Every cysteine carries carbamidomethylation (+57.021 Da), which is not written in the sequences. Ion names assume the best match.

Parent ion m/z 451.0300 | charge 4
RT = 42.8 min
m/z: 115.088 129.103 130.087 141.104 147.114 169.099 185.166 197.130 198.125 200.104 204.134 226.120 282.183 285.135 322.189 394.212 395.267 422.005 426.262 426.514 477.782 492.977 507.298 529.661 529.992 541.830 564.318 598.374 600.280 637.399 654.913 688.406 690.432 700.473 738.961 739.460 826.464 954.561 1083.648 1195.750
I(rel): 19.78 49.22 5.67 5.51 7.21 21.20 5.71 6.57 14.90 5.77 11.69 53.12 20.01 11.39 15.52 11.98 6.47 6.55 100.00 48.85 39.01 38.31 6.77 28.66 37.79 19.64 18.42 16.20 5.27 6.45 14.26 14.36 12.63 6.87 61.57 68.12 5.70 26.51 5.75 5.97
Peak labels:
- y1 +K, 147.114
- y2 +G, 204.134
- y8, 954.561
- y8^2+, 477.782
- y9^2+ +K, 541.830
- y10 +L, 1195.750
- y10^2+, 598.374
- y11^2+ +I, 654.913
- y12^2+ +A, 690.432
- y13^2+ +P, 738.961
- y13^3+, 492.977
- y15^4+ +PQ, 426.262
- b2 +VP, 197.130
- y1-H2O, 129.103
- y1-NH3, 130.087
- int PAI, 282.183
- int PQPA, 394.212
- int PAIL, 395.267
- int PQPAI, 507.298
- y15^4+ M+1, 426.514
- y13^2+ M+1, 739.460
Ranked matches:
1) VPQPAILKPRPLWTGK, firm, 99%
Modified residues: none; Monoisotopic mass: 1800.0774 Da; Precursor mass error: +7.5 ppm; Bonds covered: 10 of 15; Source protein: DNA-directed RNA polymerase II subunit RPB1 (POLR2A, P24928); Protein positions: 574-589; Taxon: Homo sapiens; Measured neutral mass: 1800.091 Da

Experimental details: The sample was sourced from Homo sapiens. Protein digestion was performed with trypsin. Fragmented using HCD.